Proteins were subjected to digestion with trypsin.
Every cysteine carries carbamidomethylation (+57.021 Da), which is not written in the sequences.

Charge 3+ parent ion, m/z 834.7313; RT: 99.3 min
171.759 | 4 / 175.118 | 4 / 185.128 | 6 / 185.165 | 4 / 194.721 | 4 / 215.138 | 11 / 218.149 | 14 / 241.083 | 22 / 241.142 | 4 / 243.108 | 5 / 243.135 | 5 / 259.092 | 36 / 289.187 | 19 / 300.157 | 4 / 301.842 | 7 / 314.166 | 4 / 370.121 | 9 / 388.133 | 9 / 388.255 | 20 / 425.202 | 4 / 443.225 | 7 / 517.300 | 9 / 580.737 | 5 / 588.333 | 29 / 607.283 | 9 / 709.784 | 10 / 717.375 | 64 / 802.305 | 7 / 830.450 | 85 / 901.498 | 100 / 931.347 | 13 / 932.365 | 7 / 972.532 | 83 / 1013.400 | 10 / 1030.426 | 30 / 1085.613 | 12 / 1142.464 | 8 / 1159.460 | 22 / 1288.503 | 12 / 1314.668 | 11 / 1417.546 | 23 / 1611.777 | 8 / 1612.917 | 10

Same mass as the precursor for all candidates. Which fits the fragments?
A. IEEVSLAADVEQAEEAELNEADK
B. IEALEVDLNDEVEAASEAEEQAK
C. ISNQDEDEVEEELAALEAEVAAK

ISNQDEDEVEEELAALEAEVAAK, choice C.

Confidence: 0.99
Annotation: 185.13 [int. LA]; 215.14 [int. EL-CO]; 218.15 [y2]; 241.08 [int. EE-H2O]; 243.11 [int. NQ]; 243.14 [int. EL]; 259.09 [int. EE]; 289.19 [y3]; 300.16 [int. AEV]; 370.12 [int. EEE-H2O]; 388.13 [int. EEE]; 388.26 [y4]; 443.23 [b4]; 517.30 [y5]; 588.33 [y6]; 717.38 [y7]; 830.45 [y8]; 901.50 [y9]; 931.35 [b8]; 972.53 [y10]; 1013.40 [b9-NH3]; 1030.43 [b9]; 1085.61 [y11]; 1159.46 [b10]; 1288.50 [b11]; 1417.55 [b12]